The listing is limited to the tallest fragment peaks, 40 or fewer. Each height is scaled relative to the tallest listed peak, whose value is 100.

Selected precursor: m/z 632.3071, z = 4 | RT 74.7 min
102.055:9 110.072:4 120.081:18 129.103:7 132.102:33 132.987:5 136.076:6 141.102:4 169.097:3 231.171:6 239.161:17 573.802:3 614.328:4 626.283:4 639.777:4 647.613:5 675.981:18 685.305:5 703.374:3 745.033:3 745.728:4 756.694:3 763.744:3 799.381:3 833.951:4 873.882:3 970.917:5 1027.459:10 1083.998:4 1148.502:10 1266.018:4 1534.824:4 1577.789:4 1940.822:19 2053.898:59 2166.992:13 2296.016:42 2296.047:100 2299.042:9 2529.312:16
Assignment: APVDNRDHNEEM[Oxidation]VTRC[Carbamidomethyl]IIEVL (confidence 90%)
Formula: C104H172N32O37S2
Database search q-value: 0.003
Source protein: Secretogranin-1 (Chgb, P16014)
Location: 21-41
Measured neutral mass: 2525.199 Da
Peaks accounted for: 2296.047: b19, 2053.898: b17, 132.102: y1, 1940.822: b16, 2166.992: b18, 1027.459: b17++, 1148.502: b10, 102.055: immonium E, 231.171: y2, 647.613: b16+++, 685.305: b17+++, 970.917: b16++, 110.072: immonium H, 1083.998: b18++, 141.102: a2, 169.097: b2

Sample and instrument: Sample species: Mus musculus. FACS-sorted cells or tissue homogenised in 6 M guanidine HCl, 80% acetonitrile precipitation, HLB µElution SPE, reduction and alkylation; nano-flow LC-MS/MS on Q Exactive Plus, data-dependent acquisition, PEAKS identification. Protease treatment was omitted before the peptides were measured.